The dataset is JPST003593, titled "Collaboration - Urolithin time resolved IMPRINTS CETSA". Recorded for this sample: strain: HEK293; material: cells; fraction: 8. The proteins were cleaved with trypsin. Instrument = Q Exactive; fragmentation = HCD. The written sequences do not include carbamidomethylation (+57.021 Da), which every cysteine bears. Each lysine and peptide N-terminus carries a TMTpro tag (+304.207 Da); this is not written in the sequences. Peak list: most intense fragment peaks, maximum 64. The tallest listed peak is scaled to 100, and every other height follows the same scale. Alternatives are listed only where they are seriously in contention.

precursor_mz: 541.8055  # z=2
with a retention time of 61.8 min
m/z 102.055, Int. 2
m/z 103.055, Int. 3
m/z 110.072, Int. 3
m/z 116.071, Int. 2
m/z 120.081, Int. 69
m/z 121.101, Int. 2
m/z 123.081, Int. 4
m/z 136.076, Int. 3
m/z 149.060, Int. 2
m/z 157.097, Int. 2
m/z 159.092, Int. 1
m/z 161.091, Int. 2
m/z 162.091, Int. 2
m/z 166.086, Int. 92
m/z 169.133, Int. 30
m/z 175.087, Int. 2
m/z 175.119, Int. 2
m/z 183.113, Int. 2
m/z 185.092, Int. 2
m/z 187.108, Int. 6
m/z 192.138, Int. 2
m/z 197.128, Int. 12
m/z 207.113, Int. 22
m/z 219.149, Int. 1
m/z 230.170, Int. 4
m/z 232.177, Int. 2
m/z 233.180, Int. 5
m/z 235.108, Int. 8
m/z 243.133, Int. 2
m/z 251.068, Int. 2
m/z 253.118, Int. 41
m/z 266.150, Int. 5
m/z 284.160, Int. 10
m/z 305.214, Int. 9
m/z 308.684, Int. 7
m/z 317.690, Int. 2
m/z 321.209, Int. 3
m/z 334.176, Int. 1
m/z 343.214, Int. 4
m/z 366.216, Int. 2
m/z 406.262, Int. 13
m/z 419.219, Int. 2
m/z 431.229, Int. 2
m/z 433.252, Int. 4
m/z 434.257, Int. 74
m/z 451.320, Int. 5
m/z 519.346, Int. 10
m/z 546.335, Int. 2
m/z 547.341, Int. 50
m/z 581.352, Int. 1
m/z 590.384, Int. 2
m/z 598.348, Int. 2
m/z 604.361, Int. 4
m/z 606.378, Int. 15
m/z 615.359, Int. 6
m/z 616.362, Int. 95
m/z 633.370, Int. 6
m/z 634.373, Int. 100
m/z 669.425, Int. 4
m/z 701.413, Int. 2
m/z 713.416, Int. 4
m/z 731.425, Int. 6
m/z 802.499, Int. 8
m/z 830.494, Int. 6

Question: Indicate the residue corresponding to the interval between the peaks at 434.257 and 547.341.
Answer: A gap of 113.084 fits leucine or isoleucine (L/I), residue mass 113.084.

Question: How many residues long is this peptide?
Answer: Peptide length = 7 residues.

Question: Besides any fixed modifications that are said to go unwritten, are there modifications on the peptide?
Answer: No, nothing to report.

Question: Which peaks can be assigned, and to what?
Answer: y1 = 166.086, y2 = 253.118, b1 = 434.257, b2 = 547.341, b3 = 634.373, b4 = 731.425, b5 = 830.494, y2-H2O = 235.108, y3-H2O = 334.176, y4-H2O = 431.229, b3-H2O = 616.362, b4-H2O = 713.416, a1 = 406.262, a2 = 519.346, a3 = 606.378, a5 = 802.499, internal SP-CO = 157.097, internal PV-CO = 169.133, internal SP = 185.092, internal VS = 187.108, internal PV = 197.128, internal SPV-H2O = 266.150, internal SPV = 284.160, Imm-E = 102.055, Imm-F = 120.081, whole tag = 305.214

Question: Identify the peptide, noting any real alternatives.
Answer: ELSPVSF (prob. 99%)

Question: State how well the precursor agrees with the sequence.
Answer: Expected m/z 541.8063; deviation -1.4 ppm.

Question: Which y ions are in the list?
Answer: y1 and y2.

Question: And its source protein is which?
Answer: RWD domain-containing protein 4 (RWDD4, Q6NW29), residues 26 to 32.